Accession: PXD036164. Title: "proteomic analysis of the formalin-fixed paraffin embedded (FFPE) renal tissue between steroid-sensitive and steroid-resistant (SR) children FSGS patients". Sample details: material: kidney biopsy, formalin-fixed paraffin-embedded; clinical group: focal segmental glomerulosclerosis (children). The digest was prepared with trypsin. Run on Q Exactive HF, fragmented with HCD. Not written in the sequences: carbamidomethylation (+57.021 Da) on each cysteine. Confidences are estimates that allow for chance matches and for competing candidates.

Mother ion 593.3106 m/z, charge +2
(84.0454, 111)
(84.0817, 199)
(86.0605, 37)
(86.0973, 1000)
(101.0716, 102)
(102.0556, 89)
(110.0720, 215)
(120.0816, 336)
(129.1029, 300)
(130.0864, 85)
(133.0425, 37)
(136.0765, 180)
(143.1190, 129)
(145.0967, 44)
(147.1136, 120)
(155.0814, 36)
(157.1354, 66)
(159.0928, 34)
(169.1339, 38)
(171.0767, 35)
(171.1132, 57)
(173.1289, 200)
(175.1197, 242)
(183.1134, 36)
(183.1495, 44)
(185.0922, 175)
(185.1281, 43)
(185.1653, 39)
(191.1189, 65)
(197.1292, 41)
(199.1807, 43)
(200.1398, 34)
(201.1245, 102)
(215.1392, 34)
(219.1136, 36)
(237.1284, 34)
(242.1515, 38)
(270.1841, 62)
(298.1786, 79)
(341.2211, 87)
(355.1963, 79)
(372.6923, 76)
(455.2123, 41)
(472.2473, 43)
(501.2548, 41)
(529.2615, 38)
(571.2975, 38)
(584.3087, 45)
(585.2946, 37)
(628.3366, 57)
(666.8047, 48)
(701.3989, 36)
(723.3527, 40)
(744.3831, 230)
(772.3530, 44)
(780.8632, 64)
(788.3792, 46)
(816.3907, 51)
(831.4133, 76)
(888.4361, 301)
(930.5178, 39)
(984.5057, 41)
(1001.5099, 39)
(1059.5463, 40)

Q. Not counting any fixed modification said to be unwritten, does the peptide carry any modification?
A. Yes, acetylation on the N-terminus.

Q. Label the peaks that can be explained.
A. 175.12 -> y1 +R, 744.38 -> y6, 372.69 -> y6++, 831.41 -> y7 +S, 888.44 -> y8 +G, 1001.51 -> y9 +L, 501.25 -> y9++, 185.09 -> b2 +[Acetyl]-AA, 298.18 -> b3 +L, 355.20 -> b4 +G, 984.51 -> y9-NH3, 86.06 -> a1, 270.18 -> a3, 584.31 -> precursor-H2O++, 143.12 -> LG-CO internal, 157.14 -> AL-CO internal, 171.11 -> LG internal, 185.13 -> AL internal, 242.15 -> ALG internal, 86.10 -> imm(L/I), 110.07 -> imm(H), 120.08 -> imm(F)

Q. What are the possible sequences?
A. [Acetyl]-AALGSPSHTFR
Probability correct: 0.99

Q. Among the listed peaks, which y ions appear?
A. y1, y6, y7, y8 and y9.

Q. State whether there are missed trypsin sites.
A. The peptide contains none.

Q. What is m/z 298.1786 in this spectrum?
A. The peak at m/z 298.1786 belongs to b3, i.e. the first 3 residues (AAL), charge 1+.